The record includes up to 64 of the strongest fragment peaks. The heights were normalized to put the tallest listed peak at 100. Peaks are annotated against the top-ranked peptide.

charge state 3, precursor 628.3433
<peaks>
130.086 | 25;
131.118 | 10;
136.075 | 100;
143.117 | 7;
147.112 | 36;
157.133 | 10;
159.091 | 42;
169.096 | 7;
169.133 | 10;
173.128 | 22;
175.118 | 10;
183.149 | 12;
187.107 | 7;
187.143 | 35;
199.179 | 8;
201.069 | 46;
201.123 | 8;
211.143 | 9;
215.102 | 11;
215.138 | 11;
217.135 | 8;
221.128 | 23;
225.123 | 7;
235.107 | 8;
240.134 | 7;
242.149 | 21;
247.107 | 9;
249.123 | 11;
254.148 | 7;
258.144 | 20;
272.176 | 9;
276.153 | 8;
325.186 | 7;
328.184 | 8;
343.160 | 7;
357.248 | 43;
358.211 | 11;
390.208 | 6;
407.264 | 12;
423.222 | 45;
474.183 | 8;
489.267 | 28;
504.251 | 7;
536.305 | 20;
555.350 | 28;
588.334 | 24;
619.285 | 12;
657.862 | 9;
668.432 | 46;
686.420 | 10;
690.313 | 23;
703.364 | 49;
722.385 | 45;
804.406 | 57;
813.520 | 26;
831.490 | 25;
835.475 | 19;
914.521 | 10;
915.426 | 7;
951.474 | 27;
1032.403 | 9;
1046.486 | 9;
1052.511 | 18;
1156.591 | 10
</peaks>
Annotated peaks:
ion	m/z
y(1)	147.112
y(4)	489.267
y(5)	588.334
y(6)	703.364
y(7)	804.406
y(8)	951.474
y(9)	1052.511
b(5)	555.350
b(6)	668.432
b(7)	831.490
y(1)-17	130.086
b(2)-17	211.143
b(8)-18	914.521
internal-VDL	328.184
internal-VEN	343.160
Imm-Y	136.075
Potential peptides:
* KVVDLLYTFTDVENVK, probability 0.99
Calculated monoisotopic mass: 1882.0088 Da
Precursor mass error: -0.4 ppm
Cleavages seen: 9 of 15
Taxon: Saccharomyces cerevisiae
Residues whose order the peaks leave open: K1-L5, E13-V15

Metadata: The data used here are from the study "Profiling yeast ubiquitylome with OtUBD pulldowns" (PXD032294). Sampled organism(s): Saccharomyces cerevisiae. Recorded for this sample: material: whole cell lysate, affinity pulldown eluate; medium: YPD; time: mid-exponential phase. Cleaved with trypsin. Mass spectrometer: Q Exactive.